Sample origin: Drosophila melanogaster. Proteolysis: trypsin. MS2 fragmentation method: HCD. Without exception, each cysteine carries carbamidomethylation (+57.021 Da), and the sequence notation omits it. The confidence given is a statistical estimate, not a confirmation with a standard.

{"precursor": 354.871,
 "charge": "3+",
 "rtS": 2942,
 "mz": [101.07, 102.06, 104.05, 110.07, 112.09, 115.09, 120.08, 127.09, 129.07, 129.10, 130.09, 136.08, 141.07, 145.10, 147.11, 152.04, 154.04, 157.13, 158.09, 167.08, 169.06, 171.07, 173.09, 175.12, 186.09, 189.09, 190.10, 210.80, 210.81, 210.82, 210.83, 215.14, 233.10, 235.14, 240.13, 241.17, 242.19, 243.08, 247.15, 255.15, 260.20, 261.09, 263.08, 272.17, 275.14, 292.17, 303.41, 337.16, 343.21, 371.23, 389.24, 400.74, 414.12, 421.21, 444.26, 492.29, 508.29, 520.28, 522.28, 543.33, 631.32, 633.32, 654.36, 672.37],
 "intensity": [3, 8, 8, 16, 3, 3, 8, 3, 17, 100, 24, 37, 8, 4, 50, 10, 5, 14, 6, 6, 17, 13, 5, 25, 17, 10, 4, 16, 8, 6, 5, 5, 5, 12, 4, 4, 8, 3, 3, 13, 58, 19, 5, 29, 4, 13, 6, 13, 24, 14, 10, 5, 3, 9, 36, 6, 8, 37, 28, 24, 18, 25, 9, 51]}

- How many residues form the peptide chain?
  The peptide is 9 residues long.

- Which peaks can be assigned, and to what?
  102.06 is immonium E | 112.09 is immonium R-NH3 | 136.08 is immonium Y | 158.09 is y1-NH3 | 175.12 is y1 | 235.14 is a2 | 255.15 is y2-NH3 | 272.17 is y2 | 343.21 is y3 | 400.74 is y7²⁺ | 421.21 is int. YKE | 444.26 is y4 | 492.29 is a4 | 520.28 is b4 | 543.33 is y5 | 654.36 is y6-H2O | 672.37 is y6

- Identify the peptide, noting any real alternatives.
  {"VYKEVTAPR": "99%"}

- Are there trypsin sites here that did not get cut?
  1 skipped, after K3.